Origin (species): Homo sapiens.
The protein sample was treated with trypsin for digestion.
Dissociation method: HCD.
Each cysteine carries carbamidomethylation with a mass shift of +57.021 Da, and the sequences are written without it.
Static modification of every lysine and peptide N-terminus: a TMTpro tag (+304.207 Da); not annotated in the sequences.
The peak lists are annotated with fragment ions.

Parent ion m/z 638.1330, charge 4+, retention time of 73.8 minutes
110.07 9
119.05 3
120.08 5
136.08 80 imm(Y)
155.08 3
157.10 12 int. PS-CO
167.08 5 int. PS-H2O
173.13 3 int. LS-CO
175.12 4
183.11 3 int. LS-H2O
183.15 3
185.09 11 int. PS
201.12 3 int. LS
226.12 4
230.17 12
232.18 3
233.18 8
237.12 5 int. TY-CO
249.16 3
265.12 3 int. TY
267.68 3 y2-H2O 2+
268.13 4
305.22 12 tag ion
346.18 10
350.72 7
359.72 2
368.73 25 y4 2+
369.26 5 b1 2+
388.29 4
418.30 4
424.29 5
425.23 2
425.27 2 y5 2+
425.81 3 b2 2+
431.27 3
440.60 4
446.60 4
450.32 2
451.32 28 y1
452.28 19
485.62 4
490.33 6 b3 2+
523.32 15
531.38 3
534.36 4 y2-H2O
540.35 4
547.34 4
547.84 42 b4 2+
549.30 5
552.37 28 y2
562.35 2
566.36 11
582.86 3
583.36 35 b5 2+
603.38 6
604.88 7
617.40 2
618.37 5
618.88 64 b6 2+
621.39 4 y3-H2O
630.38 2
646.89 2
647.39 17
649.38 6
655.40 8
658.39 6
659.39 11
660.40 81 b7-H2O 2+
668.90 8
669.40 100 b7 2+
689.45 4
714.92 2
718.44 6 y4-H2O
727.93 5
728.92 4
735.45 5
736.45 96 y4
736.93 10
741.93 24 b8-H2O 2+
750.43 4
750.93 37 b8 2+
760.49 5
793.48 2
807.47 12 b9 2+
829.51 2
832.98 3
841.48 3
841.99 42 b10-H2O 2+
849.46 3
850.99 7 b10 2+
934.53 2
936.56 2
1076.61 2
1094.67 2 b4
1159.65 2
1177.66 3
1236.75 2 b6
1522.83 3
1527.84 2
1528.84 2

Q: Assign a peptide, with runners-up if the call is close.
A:
#1 KLEDAATYLSLPSTK (prob. 0.99)

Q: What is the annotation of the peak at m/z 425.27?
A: The peak at m/z 425.27 is y5 2+: the last 5 residues (LPSTK), charge 2+.

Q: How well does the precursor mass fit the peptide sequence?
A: The m/z calculates to 638.1306, so the error is +3.7 ppm.

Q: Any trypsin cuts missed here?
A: Yes, 1: after K1.

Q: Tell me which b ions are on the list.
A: b1, b2, b3, b4, b5, b6, b7, b8, b9 and b10.